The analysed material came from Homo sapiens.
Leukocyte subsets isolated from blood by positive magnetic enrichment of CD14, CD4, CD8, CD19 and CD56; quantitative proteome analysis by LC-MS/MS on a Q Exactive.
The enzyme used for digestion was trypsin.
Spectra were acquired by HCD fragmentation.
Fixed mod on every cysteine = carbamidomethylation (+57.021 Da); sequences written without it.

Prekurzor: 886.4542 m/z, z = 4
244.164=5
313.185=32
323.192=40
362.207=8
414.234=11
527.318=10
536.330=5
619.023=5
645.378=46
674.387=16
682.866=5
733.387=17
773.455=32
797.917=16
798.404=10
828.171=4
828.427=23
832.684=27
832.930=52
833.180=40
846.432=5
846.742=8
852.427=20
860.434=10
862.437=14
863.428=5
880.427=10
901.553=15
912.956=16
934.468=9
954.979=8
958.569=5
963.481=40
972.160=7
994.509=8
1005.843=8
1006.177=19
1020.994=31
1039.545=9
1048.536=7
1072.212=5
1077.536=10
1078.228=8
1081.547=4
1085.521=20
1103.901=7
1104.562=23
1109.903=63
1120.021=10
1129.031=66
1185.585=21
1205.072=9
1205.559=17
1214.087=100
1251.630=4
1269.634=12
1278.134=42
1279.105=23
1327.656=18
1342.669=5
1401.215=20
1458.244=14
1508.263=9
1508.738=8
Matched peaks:
ion	m/z
int. PSK	313.185
y(6)++	323.192
int. TLF	362.207
int. PSKT	414.234
int. PSKTL	527.318
y(6)	645.378
int. PSKTLF	674.387
y(12)++	682.866
y(13)++	733.387
y(14)++	797.917
y(30)++++	832.684
y(30)++++ isotope	832.930
y(30)++++ 2nd isotope	833.180
y(23)+++	852.427
y(15)++	862.437
y(16)++	912.956
y(25)+++	934.468
y(17)-NH3++	954.979
y(17)++	963.481
y(26)+++	972.160
y(9)	994.509
y(27)+++	1005.843
y(27)+++ isotope	1006.177
y(18)++	1020.994
y(28)+++	1048.536
y(29)+++	1077.536
b(20)-NH3++	1081.547
y(19)++	1085.521
y(30)+++	1109.903
y(20)-H2O++	1120.021
y(20)++	1129.031
y(21)++	1185.585
y(22)-H2O++	1205.072
y(22)-NH3++	1205.559
y(22)++	1214.087
y(11)	1251.630
y(23)-NH3++	1269.634
y(23)++	1278.134
y(24)++	1327.656
y(25)++	1401.215
y(27)++	1508.263
First choice: SQPSKTLFVKGLSEDTTEETLKESFDGSVRAR [very strong]
Modifications: none | Molecular formula: C152H248N42O55 | Calculated monoisotopic mass: 3541.7900 Da | Share of listed intensity explained: 79% | Bonds covered: 22 of 31